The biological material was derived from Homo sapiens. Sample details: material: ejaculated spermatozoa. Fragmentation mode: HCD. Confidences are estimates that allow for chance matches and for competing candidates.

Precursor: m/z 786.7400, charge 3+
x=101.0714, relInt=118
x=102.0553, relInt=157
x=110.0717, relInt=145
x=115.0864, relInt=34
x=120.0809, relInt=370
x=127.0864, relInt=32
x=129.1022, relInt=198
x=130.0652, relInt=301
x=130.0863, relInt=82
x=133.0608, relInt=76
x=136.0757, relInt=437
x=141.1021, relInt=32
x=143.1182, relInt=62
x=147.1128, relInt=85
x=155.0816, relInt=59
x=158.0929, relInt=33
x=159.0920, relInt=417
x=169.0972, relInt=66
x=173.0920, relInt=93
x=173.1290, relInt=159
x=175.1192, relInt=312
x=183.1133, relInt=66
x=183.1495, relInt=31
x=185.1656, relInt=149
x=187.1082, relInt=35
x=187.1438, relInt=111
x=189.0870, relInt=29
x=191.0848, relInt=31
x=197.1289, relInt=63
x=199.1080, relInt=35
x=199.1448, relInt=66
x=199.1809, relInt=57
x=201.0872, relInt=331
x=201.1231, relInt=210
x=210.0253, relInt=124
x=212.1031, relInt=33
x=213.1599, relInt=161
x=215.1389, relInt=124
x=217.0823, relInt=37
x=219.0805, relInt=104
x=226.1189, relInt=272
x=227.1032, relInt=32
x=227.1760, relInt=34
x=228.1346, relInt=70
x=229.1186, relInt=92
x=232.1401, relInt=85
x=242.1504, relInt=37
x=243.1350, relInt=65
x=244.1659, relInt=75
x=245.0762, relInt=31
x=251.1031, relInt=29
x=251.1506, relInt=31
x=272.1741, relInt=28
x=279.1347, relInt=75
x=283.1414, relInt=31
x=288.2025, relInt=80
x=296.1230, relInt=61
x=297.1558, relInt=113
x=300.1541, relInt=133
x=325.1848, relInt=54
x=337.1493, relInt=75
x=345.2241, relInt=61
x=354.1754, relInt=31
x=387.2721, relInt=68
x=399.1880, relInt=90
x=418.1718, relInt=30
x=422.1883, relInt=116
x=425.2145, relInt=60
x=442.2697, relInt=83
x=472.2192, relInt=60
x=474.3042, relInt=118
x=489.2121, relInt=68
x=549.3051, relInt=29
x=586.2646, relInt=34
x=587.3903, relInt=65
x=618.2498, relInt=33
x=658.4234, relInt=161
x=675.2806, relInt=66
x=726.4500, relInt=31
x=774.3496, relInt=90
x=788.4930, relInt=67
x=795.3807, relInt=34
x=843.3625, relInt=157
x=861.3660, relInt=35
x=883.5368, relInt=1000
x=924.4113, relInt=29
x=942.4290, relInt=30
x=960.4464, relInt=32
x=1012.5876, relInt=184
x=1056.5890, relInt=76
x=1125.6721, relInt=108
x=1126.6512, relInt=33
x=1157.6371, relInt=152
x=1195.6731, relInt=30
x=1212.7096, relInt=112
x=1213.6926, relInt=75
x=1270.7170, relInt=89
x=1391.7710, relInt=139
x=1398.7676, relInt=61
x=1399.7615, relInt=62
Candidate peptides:
- M(ox)AAGAAEGVSVWSLEPQALSVLR (confidence 99%)
Modified residues: oxidation on M1
Mass error: -2.9 ppm
Intensity explained: 43%
Backbone bonds with an ion: 18 of 22
Neutral mass: 2357.198 Da
Residues the ladder does not order: M1-A2, A3-A5, P16-Q17
Fragment ions: [(101.07, "immonium Q"), (102.06, "immonium E"), (155.08, "b2-CH4SO"), (158.09, "y1-NH3"), (159.09, "immonium W"), (175.12, "y1"), (191.08, "a2"), (219.08, "b2"), (226.12, "b3-CH4SO"), (283.14, "b4-CH4SO"), (288.20, "y2"), (297.16, "int. PQA"), (354.18, "b5-CH4SO"), (387.27, "y3"), (418.17, "b5"), (425.21, "b6-CH4SO"), (442.27, "y8²⁺"), (474.30, "y4"), (489.21, "b6"), (587.39, "y5"), (618.25, "b7"), (658.42, "y6"), (675.28, "b8"), (774.35, "b9"), (843.36, "b10-H2O"), (861.37, "b10"), (883.54, "y8"), (942.43, "b11-H2O"), (960.45, "b11"), (1012.59, "y9"), (1125.67, "y10"), (1195.67, "y11-NH3"), (1212.71, "y11"), (1398.77, "y12"), (1399.76, "y12 iso1")]